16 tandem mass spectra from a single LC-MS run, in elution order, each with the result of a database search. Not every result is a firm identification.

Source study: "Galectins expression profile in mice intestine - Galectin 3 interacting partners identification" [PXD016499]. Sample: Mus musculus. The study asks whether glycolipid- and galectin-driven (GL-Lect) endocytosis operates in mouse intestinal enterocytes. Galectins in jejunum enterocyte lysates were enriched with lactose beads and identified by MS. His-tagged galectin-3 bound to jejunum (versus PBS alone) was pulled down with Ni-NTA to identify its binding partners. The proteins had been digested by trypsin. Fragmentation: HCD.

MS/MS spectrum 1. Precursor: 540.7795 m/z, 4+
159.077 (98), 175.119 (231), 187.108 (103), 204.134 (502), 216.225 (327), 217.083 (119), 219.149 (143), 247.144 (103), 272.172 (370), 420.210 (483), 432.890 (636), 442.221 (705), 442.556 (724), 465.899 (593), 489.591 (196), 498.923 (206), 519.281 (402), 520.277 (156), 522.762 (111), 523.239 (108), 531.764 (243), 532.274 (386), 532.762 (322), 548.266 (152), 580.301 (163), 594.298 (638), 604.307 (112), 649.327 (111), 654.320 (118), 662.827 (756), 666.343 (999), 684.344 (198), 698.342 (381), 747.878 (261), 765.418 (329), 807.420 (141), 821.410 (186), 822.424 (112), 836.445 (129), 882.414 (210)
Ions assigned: no assignments
Peptide candidates: unassigned

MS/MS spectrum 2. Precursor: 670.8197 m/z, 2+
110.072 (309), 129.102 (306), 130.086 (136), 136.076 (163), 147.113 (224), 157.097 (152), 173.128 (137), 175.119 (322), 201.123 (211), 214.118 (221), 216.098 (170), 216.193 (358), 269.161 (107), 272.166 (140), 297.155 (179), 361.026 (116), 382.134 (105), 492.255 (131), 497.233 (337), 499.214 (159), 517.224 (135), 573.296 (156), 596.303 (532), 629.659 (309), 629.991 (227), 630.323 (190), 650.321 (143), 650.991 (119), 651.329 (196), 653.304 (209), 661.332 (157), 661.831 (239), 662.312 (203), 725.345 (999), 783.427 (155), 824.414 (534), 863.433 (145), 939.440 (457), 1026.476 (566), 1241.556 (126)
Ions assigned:
| m/z | ion |
|---|---|
| 110.072 | immonium H |
| 136.076 | immonium Y |
| 175.119 | y1 |
| 492.255 | y4 |
| 650.321 | y6 |
| 662.312 | prec-17^2+ |
| 863.433 | y8 |
Peptide candidates: {"(+26.02)-EANHNVSAPYGR": "very low, 25%"}

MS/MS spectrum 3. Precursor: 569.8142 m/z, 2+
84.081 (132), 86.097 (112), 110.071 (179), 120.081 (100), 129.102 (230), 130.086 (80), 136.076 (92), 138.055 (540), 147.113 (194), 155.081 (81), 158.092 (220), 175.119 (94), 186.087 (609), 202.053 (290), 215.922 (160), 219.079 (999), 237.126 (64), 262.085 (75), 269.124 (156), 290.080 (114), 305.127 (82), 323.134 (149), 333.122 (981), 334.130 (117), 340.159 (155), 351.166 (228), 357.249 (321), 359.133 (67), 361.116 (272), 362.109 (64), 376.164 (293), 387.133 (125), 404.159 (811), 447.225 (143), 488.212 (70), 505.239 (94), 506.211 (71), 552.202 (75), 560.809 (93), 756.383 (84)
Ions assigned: no assignments
Peptide candidates: no peptide assigned

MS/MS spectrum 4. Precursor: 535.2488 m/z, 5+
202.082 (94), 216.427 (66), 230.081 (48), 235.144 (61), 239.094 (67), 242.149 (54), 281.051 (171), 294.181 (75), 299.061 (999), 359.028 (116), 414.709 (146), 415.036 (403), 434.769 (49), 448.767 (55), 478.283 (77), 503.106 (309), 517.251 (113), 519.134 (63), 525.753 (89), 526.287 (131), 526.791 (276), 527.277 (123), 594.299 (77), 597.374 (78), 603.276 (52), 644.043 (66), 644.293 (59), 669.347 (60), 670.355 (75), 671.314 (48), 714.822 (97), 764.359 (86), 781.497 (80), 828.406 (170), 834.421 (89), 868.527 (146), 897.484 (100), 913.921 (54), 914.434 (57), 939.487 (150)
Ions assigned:
| m/z | ion |
|---|---|
| 235.144 | a2 |
| 414.709 | y7^2+ |
| 594.299 | y5 |
| 714.822 | y12^2+ |
| 764.359 | y13^2+ |
| 828.406 | y7 |
| 913.921 | y15^2+ |
Peptide candidates: {"VYM(+15.99)GHGGKPW(+15.99)VSDFNHPHYQAGR": "very low, 25%", "VYMGH(+15.99)GGKPW(+15.99)VSDFNHPHYQAGR": "very low, 5%"}

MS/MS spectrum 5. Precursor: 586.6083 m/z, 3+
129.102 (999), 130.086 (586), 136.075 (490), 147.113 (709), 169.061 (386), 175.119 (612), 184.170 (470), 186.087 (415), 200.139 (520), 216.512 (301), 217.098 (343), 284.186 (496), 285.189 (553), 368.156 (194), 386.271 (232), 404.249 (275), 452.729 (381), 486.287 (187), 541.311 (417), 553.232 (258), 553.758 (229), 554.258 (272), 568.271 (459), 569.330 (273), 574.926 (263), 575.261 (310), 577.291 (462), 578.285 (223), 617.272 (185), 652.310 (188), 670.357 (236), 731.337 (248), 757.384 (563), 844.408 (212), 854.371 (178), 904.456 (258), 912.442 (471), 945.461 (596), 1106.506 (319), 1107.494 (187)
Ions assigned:
| m/z | ion |
|---|---|
| 129.102 | y1-18 |
| 130.086 | y1-17 |
| 147.113 | y1 |
| 169.061 | b2-17 |
| 186.087 | b2 |
| 368.156 | int DH(+15.99)V |
| 404.249 | y4 |
| 452.729 | y8^2+ |
| 541.311 | y5 |
| 553.232 | b5 |
| 553.758 | y10^2+ |
| 554.258 | y10^2+ isotope |
| 652.310 | b6 |
| 670.357 | y6 |
| 757.384 | y7 |
| 854.371 | b8 |
| 904.456 | y8 |
| 1106.506 | y10 |
Peptide candidates: {"GQDH(+15.99)VVSDFSEHGSLK": "moderate, 70%"}

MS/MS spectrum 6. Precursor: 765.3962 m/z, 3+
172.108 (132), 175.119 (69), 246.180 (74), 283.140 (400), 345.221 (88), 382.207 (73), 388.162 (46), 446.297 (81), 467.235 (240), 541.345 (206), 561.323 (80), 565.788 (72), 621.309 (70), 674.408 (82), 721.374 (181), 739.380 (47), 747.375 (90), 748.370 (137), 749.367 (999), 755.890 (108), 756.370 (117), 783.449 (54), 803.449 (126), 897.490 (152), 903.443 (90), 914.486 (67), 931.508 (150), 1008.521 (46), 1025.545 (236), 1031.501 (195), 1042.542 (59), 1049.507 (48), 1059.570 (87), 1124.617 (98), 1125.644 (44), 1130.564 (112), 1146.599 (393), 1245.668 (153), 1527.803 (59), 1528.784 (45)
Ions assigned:
| m/z | ion |
|---|---|
| 246.180 | y2 |
| 283.140 | b6-17^2+ |
| 382.207 | int PGQV |
| 446.297 | y4 |
| 467.235 | b5-18 |
| 561.323 | y5 |
| 565.788 | b12-18^2+ |
| 621.309 | b7-18 |
| 674.408 | y6 |
| 749.367 | b8-18 |
| 755.890 | y14-17^2+ |
| 803.449 | y7 |
| 903.443 | b10-18 |
| 914.486 | y8-17 |
| 931.508 | y8 |
| 1031.501 | b11-18 |
| 1042.542 | y9-17 |
| 1049.507 | b11 |
| 1059.570 | y9 |
| 1130.564 | b12-18 |
| 1146.599 | y10 |
| 1245.668 | y11 |
| 1527.803 | y14 |
Peptide candidates: {"(+42.01)-RGAGTPGQPGQVSQQELDTVVK": "low, 40%"}

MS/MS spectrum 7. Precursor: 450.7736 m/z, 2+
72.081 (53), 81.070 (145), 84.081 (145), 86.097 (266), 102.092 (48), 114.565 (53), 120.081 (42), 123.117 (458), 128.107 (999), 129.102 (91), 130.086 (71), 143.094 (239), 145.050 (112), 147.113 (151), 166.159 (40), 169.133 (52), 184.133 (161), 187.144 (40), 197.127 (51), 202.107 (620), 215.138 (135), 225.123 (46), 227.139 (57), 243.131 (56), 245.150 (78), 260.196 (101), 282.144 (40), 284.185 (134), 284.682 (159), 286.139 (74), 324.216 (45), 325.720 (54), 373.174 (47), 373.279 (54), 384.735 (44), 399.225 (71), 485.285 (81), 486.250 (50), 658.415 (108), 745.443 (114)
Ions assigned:
| m/z | ion |
|---|---|
| 72.081 | immonium V |
| 84.081 | immonium K-17 |
| 86.097 | immonium L/I |
| 128.107 | a1 |
| 129.102 | y1-18 |
| 130.086 | y1-17 |
| 147.113 | y1 |
| 215.138 | a2 |
| 225.123 | b2-18 |
| 243.131 | b2 |
| 260.196 | y2 |
| 282.144 | b3-18 |
| 286.139 | int GVE |
| 373.174 | int SGVE |
| 373.279 | y3 |
| 399.225 | b4 |
| 658.415 | y6 |
| 745.443 | y7 |
Peptide candidates: {"(+42.01)-ISGVELLK": "high, 90%"}
Mods: acetylation on the N-terminus | Molecular formula: C41H73N9O13 | Error: -0.2 ppm | Intensity explained: 49% | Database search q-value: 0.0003

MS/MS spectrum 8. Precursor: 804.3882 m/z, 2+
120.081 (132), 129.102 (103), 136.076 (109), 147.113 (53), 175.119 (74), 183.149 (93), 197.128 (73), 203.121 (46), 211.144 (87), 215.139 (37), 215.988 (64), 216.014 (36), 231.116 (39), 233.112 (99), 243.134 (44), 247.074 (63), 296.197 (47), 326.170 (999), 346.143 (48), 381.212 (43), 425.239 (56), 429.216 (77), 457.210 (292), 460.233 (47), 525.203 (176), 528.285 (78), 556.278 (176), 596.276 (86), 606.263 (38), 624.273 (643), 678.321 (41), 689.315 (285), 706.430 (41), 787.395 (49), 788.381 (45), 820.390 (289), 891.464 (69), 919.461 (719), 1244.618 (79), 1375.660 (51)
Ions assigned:
| m/z | ion |
|---|---|
| 183.149 | int PL-28 |
| 197.128 | int VP |
| 203.121 | int MV-28 |
| 211.144 | int PL |
| 231.116 | int MV |
| 233.112 | y2 |
| 247.074 | int DM |
| 296.197 | int VPV |
| 326.170 | int PLD |
| 346.143 | y3-18 |
| 425.239 | int VPLD |
| 457.210 | int PLDM |
| 460.233 | b9^2+ |
| 525.203 | b5 |
| 556.278 | int PLDMV |
| 596.276 | a6 |
| 606.263 | b6-18 |
| 624.273 | b6 |
| 689.315 | y6 |
| 788.381 | y7 |
| 820.390 | b8 |
| 891.464 | a9 |
| 919.461 | b9 |
| 1244.618 | b12 |
| 1375.660 | b13 |
Peptide candidates: {"GSQHDVPVVPLDMVD": "high, 90%"}
Mods: none | Molecular formula: C69H110N18O24S | Error: -2.6 ppm | Intensity explained: 83% | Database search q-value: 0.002 | Termini: one end was not made by the enzyme

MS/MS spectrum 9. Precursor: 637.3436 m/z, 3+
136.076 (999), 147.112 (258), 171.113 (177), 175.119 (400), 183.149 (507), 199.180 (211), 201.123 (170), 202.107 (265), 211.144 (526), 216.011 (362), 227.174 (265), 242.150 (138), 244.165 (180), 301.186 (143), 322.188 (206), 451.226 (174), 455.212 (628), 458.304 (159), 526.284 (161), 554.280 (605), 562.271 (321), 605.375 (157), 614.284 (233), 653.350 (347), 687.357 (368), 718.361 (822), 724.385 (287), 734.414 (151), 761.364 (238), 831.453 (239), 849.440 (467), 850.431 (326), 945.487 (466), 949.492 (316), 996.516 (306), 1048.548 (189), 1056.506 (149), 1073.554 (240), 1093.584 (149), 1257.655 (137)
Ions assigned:
| m/z | ion |
|---|---|
| 136.076 | immonium Y |
| 171.113 | int VA |
| 175.119 | y1 |
| 183.149 | a2 |
| 211.144 | b2 |
| 242.150 | int LQ |
| 455.212 | b4 |
| 526.284 | a5 |
| 554.280 | b5 |
| 562.271 | y4 |
| 653.350 | b6 |
| 718.361 | y6 |
| 724.385 | b7 |
| 831.453 | y7 |
| 850.431 | y15^2+ |
| 945.487 | y8 |
| 1073.554 | y9 |
| 1257.655 | y11 |
Peptide candidates: {"(+26.02)-IAEDVVALQNLGVSHYR": "high, 90%"}
Mods: an acetaldehyde adduct on the N-terminus | Error: +1.7 ppm | Intensity explained: 59% | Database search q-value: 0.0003

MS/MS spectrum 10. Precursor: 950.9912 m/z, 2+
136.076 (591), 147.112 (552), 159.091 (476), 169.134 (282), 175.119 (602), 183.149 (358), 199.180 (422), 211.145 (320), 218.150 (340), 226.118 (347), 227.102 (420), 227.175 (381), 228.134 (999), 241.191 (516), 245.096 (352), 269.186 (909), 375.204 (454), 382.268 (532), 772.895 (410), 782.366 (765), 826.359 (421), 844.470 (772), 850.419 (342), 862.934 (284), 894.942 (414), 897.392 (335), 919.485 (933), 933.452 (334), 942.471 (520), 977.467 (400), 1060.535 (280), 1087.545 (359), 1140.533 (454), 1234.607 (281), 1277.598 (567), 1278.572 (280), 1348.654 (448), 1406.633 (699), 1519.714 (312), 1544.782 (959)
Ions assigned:
| m/z | ion |
|---|---|
| 136.076 | immonium Y |
| 147.112 | y1 |
| 159.091 | immonium W |
| 218.150 | y2 |
| 241.191 | a2 |
| 269.186 | b2 |
| 382.268 | b3 |
| 977.467 | y9 |
| 1140.533 | y10 |
| 1277.598 | y11 |
| 1406.633 | y12 |
| 1519.714 | y13 |
Peptide candidates: {"(+42.01)-LIILEHYSQASEWAAK": "moderate, 70%"}

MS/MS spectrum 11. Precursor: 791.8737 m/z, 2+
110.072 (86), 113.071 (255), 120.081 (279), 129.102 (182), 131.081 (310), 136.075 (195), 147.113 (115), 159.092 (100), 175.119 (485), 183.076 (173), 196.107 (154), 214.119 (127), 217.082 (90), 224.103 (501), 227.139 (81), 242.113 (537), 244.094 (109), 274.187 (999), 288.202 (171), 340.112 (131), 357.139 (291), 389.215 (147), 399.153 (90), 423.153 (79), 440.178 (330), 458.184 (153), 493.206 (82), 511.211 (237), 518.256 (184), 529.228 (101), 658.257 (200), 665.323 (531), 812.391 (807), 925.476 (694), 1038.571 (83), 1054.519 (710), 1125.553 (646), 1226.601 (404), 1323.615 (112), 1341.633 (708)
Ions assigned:
| m/z | ion |
|---|---|
| 120.081 | immonium F |
| 175.119 | y1 |
| 214.119 | a2 |
| 217.082 | int DT |
| 224.103 | b2-18 |
| 242.113 | b2 |
| 244.094 | int QD |
| 274.187 | y2 |
| 340.112 | b3-17 |
| 357.139 | b3 |
| 389.215 | y3 |
| 440.178 | b4-18 |
| 458.184 | b4 |
| 511.211 | b5-18 |
| 518.256 | y4 |
| 529.228 | b5 |
| 665.323 | y5 |
| 812.391 | y6 |
| 925.476 | y7 |
| 1054.519 | y8 |
| 1125.553 | y9 |
| 1226.601 | y10 |
| 1323.615 | y11-18 |
| 1341.633 | y11 |
Peptide candidates: {"(+42.01)-AQDTAELFFEDVR": "high, 85%"}
Mods: acetylation on the N-terminus | Molecular formula: C70H103N17O25 | Error: +1.1 ppm | Intensity explained: 80% | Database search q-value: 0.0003

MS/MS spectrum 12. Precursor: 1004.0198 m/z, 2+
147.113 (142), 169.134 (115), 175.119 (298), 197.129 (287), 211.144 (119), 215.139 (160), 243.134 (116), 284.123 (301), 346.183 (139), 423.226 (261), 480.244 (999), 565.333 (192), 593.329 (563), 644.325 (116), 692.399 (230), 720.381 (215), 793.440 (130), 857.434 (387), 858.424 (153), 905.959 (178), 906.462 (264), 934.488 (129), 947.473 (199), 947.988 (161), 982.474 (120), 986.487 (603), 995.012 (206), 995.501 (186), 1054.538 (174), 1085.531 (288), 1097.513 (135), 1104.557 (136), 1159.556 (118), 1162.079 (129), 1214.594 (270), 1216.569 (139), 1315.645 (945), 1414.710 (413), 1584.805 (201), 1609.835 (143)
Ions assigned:
| m/z | ion |
|---|---|
| 169.134 | a2 |
| 175.119 | y1 |
| 197.129 | b2 |
| 284.123 | int GPE |
| 346.183 | y3 |
| 423.226 | b4 |
| 480.244 | b5 |
| 565.333 | a6 |
| 593.329 | b6 |
| 644.325 | b12^2+ |
| 692.399 | b7 |
| 720.381 | y7 |
| 793.440 | b8 |
| 857.434 | y8 |
| 905.959 | y17^2+ |
| 906.462 | y17^2+ isotope |
| 986.487 | y9 |
| 995.012 | prec-18^2+ |
| 995.501 | prec-17^2+ |
| 1085.531 | y10 |
| 1214.594 | y11 |
| 1315.645 | y12 |
| 1414.710 | y13 |
| 1584.805 | y15 |
Peptide candidates: {"(+26.02)-IGPEGLVTEVEHGGFLGNR": "high, 85%"}
Mods: an acetaldehyde adduct on the N-terminus | Error: +1.4 ppm | Intensity explained: 77% | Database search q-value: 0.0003

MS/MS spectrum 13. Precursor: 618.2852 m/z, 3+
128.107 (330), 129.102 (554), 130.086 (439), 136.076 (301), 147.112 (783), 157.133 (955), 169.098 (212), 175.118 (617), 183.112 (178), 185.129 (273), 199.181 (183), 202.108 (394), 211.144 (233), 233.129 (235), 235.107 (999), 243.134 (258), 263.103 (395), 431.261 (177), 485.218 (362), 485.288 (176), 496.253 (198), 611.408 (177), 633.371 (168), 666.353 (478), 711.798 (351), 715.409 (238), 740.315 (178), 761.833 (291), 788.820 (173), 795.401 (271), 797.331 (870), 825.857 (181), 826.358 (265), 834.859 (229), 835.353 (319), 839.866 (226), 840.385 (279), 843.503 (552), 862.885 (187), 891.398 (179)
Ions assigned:
| m/z | ion |
|---|---|
| 129.102 | y1-18 |
| 130.086 | y1-17 |
| 136.076 | immonium Y |
| 147.112 | y1 |
| 157.133 | a2 |
| 185.129 | b2 |
| 431.261 | y4 |
| 740.315 | b6 |
| 825.857 | y13-18^2+ |
| 826.358 | y13-17^2+ |
| 834.859 | y13^2+ |
| 891.398 | y14^2+ |
Peptide candidates: {"ALEQFLQEYFDGNLK and a calcium ion in place of two protons (+37.947 Da), position not fixed by the fragments": "low, 40%"}

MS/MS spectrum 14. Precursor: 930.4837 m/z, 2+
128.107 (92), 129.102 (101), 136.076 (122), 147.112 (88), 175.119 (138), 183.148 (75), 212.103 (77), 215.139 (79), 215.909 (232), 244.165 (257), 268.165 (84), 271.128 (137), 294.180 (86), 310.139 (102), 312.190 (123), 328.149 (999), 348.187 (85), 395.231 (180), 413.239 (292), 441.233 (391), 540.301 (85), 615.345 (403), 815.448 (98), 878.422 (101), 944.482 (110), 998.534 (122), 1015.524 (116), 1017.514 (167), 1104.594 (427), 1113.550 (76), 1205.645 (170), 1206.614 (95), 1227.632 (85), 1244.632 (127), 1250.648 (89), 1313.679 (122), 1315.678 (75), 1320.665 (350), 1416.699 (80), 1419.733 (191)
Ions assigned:
| m/z | ion |
|---|---|
| 128.107 | a1 |
| 129.102 | y1-18 |
| 136.076 | immonium Y |
| 147.112 | y1 |
| 244.165 | y2 |
| 271.128 | b2 |
| 310.139 | b3-18 |
| 328.149 | b3 |
| 413.239 | a4 |
| 441.233 | b4 |
| 540.301 | b5 |
| 1104.594 | y10 |
| 1205.645 | y11 |
| 1320.665 | y12 |
| 1419.733 | y13 |
Peptide candidates: {"(+42.01)-LDGLVDTPTGYIESLPK": "moderate, 80%"}

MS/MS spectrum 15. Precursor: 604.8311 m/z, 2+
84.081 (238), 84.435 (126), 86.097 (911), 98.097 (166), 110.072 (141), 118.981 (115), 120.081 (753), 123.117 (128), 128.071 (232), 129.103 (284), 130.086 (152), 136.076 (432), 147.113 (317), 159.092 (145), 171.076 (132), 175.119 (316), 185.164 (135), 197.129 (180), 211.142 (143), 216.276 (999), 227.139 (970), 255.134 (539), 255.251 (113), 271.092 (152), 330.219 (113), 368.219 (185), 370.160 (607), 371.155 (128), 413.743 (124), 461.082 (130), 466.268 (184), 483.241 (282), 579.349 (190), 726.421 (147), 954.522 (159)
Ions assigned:
| m/z | ion |
|---|---|
| 84.081 | immonium K-17 |
| 86.097 | immonium L/I |
| 98.097 | a1 |
| 120.081 | immonium F |
| 129.103 | y1-18 |
| 130.086 | y1-17 |
| 147.113 | y1 |
| 227.139 | a2 |
| 255.134 | b2 |
| 370.160 | b3 |
| 466.268 | y4 |
| 483.241 | b4 |
| 579.349 | y5 |
| 726.421 | y6 |
| 954.522 | y8 |
Peptide candidates: {"(+26.02)-VEDLFLTFAK": "high, 85%"}
Mods: an acetaldehyde adduct on the N-terminus | Error: -1.0 ppm | Intensity explained: 59% | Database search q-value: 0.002

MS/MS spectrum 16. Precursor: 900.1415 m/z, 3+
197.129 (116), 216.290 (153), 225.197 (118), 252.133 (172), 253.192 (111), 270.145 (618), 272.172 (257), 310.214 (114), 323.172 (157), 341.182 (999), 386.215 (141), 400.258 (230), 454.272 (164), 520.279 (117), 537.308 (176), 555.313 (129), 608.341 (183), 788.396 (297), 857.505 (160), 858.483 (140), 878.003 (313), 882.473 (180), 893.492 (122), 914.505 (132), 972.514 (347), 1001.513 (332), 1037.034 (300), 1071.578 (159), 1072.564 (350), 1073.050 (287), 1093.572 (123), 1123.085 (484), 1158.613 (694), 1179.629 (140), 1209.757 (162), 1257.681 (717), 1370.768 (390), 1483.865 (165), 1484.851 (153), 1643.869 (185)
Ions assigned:
| m/z | ion |
|---|---|
| 252.133 | b2-18 |
| 270.145 | b2 |
| 272.172 | y2 |
| 323.172 | b3-18 |
| 341.182 | b3 |
| 386.215 | y3 |
| 454.272 | b4 |
| 537.308 | b5-18 |
| 555.313 | b5 |
| 608.341 | b6-18 |
| 893.492 | y16^2+ |
| 972.514 | y8 |
| 1001.513 | y18^2+ |
| 1037.034 | y19^2+ |
| 1071.578 | y9 |
| 1072.564 | y20^2+ |
| 1123.085 | y21^2+ |
| 1158.613 | y10 |
| 1179.629 | y22^2+ |
| 1257.681 | y11 |
| 1370.768 | y12 |
| 1483.865 | y13 |
| 1643.869 | y14 |
Peptide candidates: {"(+42.01)-INALTAASEAAC(+57.02)LIVSVDETIKNPR": "high, 85%"}
Mods: acetylation on the N-terminus and carbamidomethylation on C12 | Molecular formula: C115H196N32O40S | Error: +0.7 ppm | Intensity explained: 72% | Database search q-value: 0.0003